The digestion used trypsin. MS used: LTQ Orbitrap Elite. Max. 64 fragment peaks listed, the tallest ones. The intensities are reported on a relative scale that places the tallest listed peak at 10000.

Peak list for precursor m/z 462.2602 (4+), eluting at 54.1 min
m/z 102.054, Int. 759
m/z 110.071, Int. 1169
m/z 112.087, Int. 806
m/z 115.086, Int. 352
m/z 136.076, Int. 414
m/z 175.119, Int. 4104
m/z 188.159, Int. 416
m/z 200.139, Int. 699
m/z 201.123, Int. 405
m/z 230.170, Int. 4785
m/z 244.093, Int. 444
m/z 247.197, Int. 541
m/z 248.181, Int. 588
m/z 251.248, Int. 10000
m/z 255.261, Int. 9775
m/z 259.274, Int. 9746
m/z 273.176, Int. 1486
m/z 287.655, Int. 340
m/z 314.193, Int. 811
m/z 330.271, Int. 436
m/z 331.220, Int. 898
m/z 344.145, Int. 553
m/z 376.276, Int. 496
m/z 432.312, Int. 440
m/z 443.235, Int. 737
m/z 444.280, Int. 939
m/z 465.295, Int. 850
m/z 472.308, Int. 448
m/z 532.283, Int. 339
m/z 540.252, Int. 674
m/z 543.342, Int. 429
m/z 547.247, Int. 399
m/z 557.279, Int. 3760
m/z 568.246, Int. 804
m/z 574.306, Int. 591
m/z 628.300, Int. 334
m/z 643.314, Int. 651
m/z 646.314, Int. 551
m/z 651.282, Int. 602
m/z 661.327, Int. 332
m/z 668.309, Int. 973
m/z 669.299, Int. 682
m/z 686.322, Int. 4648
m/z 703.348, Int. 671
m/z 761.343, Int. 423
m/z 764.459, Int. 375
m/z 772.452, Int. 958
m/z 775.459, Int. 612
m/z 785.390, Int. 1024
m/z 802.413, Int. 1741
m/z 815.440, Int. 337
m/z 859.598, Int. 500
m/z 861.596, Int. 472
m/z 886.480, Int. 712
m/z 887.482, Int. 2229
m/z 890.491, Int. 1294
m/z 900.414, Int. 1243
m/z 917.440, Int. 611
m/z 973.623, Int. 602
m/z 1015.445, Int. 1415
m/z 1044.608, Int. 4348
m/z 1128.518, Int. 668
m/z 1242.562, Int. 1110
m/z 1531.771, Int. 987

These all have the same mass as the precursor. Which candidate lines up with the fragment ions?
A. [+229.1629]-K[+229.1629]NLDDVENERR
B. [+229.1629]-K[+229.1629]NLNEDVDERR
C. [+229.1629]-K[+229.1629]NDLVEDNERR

[+229.1629]-K[+229.1629]NLDDVENERR, option A.

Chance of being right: 99%
Peak assignments: 230.170 is cleaved tag, 686.322 is y5-NH3, 1044.608 is b5, 175.119 is y1, 557.279 is y4-NH3, 802.413 is y6, 1015.445 is y8-NH3, 900.414 is y7-NH3, 1242.562 is y10-NH3, 785.390 is y6-NH3, 331.220 is y2, 465.295 is b4(2+), 314.193 is y2-NH3, 112.087 is R-NH3 immonium, 102.054 is E immonium, 443.235 is y3-NH3, 703.348 is y5, 1128.518 is y9-NH3, 917.440 is y7, 574.306 is y4, 344.145 is internal-LDD, 287.655 is y4(2+)